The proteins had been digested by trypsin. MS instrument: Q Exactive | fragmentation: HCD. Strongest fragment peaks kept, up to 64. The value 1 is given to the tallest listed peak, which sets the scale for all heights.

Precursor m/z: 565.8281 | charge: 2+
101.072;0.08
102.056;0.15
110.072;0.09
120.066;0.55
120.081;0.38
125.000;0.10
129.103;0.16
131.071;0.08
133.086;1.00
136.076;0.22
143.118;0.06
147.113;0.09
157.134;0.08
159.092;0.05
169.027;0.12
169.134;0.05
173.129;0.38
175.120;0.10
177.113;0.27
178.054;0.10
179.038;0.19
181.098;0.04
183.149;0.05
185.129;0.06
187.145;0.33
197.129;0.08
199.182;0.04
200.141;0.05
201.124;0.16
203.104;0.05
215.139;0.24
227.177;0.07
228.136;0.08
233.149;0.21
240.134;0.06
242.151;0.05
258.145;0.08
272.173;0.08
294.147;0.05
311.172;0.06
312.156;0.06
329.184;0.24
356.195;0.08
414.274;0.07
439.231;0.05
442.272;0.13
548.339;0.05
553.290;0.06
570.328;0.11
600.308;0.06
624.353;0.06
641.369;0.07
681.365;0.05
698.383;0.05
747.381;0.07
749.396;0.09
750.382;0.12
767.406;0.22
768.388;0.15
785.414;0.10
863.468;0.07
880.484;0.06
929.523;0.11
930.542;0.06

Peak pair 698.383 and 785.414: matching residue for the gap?
With a residue mass of 87.032, serine (S) matches the gap of 87.031.

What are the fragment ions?
Imm-Q at 101.072 | y1-H2O at 102.056 | y1 at 120.066 | a2 at 187.145 | b2-H2O at 197.129 | b2 at 215.139 | y2 at 233.149 | int(GSI-H2O) at 240.134 | int(GSI) at 258.145 | b3-H2O at 311.172 | b3-NH3 at 312.156 | b3 at 329.184 | int(NLQ) at 356.195 | a4 at 414.274 | b4 at 442.272 | b5-NH3 at 553.290 | b5 at 570.328 | b6 at 641.369 | b7-NH3 at 681.365 | b7 at 698.383 | b8-H2O at 767.406 | b8-NH3 at 768.388 | b8 at 785.414 | b9-H2O at 880.484

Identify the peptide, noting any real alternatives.
  TLNLQAGSIIT: 99%

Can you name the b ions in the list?
b2, b3, b4, b5, b6, b7 and b8.